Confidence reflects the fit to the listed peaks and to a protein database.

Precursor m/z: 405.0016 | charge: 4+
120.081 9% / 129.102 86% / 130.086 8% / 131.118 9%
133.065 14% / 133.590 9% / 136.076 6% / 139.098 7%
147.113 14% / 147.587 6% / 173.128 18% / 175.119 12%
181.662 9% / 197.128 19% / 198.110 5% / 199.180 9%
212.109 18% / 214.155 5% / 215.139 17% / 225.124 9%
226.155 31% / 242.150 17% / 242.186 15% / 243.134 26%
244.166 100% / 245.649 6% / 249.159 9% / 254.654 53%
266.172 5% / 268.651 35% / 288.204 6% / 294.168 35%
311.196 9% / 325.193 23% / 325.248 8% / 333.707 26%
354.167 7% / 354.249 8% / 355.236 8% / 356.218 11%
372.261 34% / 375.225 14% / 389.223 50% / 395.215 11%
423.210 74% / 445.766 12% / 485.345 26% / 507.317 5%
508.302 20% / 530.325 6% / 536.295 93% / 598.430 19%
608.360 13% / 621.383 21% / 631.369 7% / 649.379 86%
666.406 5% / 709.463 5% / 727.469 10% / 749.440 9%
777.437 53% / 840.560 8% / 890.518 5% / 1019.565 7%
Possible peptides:
- RHEILQLELLKPK: 0.99
Modifications: none; Formula: C74H129N21O19; Precursor error: -0.0 ppm; Explained intensity: 78%; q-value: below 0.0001; Neutral mass: 1615.977 Da; Order not shown by the fragments: R1-H2
Annotation: 244.166 = y2; 536.295 = b4; 129.102 = y1-H2O; 649.379 = b5; 423.210 = b3; 777.437 = b6; 389.223 = b6^2; 294.168 = b2; 268.651 = b4^2; 372.261 = y3; 226.155 = y2-H2O; 243.134 = int. EI; 485.345 = y4; 325.193 = b5^2; 621.383 = a5; 508.302 = a4; 598.430 = y5; 212.109 = b3^2; 242.150 = int. LQ; 215.139 = int. EI-CO; 242.186 = int. LK; 147.113 = y1; 445.766 = b7^2; 395.215 = a3; 356.218 = int. EIL; 727.469 = y6; 225.124 = int. EI-H2O; 749.440 = a6; 840.560 = y7; 354.249 = y3-H2O; 355.236 = y3-NH3; 130.086 = y1-NH3; 1019.565 = b8; 631.369 = b5-H2O; 147.587 = b2^2; 266.172 = a2; 214.155 = int. LQ-CO; 890.518 = b7; 709.463 = y6-H2O

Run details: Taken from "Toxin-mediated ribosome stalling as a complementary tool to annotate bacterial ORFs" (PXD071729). The sample was prepared from Mycobacterium tuberculosis H37Rv. Proteins were digested with trypsin. The instrument in this experiment was Orbitrap Eclipse.